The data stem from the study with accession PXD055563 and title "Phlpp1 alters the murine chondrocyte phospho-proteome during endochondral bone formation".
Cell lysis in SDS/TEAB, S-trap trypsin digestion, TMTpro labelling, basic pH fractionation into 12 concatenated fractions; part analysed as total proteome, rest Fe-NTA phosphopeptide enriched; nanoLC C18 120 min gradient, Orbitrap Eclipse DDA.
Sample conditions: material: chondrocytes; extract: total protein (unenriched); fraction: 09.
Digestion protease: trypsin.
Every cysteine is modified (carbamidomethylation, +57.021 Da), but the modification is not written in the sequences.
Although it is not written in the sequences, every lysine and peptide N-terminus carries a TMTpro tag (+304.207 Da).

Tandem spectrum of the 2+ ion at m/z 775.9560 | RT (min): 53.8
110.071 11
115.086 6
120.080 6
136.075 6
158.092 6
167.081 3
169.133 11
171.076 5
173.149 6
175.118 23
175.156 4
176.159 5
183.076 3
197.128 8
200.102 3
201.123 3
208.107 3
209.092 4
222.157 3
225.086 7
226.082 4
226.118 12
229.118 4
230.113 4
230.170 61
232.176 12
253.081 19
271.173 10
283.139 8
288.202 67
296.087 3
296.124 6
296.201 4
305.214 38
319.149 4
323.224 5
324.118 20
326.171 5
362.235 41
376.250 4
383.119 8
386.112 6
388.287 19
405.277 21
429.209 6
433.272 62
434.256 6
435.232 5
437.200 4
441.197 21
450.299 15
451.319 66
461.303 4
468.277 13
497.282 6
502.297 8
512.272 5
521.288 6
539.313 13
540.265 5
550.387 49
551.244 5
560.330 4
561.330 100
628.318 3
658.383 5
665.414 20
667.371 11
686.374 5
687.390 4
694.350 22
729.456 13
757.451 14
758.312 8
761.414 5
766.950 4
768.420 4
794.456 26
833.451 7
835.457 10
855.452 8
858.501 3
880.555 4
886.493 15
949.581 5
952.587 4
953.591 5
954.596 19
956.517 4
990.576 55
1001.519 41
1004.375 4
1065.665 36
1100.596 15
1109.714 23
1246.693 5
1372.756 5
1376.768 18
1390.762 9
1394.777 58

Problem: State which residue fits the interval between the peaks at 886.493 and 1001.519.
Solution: Peak-to-peak difference 115.026; matches aspartate (D), residue mass 115.027.

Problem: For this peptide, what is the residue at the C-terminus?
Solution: K = lysine.

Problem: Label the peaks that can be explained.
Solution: y1 +K 451.319, y2 +V 550.387, y3 +D 665.414, y4 +E 794.456, y6 +PV 990.576, b1 +G 362.235, b2 +A 433.272, b3 +Q 561.330, b4 +P 658.383, b5 +V 757.451, b6 +E 886.493, b7 +D 1001.519, b8 +V 1100.596, a2 405.277, a5 729.456, a6 858.501, parent-18^2+ 766.950, PVE internal 326.171, PVED internal 441.197, PVEDV internal 540.265, intact tag 305.214

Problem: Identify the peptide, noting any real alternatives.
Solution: GAQPVEDVK
Match confidence: very high
Not ruled out: none close

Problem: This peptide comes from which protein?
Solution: Rab9 effector protein with kelch motifs (Rabepk, Q8VCH5), residues 169 to 177.

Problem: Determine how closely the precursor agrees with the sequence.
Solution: Referenced to the computed m/z of 775.9553, the error is +0.9 ppm.